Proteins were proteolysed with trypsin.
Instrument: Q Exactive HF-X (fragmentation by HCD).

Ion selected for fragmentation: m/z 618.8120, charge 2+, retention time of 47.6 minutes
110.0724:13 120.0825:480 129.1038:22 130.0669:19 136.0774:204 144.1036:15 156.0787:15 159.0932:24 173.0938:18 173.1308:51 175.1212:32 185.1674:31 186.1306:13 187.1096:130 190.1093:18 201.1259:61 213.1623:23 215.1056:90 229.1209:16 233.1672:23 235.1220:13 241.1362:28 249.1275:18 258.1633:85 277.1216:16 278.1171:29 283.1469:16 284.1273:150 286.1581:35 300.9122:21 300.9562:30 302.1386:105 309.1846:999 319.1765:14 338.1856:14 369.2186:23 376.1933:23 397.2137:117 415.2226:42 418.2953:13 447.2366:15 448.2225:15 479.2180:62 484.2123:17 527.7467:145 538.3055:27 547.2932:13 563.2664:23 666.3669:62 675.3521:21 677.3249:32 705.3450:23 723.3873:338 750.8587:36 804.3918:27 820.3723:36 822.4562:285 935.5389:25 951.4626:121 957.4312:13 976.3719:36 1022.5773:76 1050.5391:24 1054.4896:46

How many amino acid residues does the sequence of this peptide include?
Number of residues: 10.

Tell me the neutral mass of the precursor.
Evaluating 2 × (m/z − 1.00728) gives 1235.609 Da.

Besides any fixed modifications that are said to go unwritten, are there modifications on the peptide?
No, none to report.

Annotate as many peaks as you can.
- 120.0825: F immonium
- 159.0932: W immonium
- 175.1212: y1
- 258.1633: a2
- 286.1581: b2
- 319.1765: y3
- 338.1856: y6^2+
- 415.2226: b3-H2O
- 448.2225: y4
- 547.2932: y5
- 675.3521: y6
- 804.3918: y7
- 951.4626: y8
- 1050.5391: y9

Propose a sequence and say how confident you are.
  WVFEQVESGR, probability 0.99
Apparently also in the isolation window: DVSIVGGASIYR, charge 2, m/z 618.84; its peaks: b2 215.1056, b3 302.1386, y4 538.3055, y6 666.3669, y7 723.3873, y8 822.4562, y9 935.5389, y10 1022.5773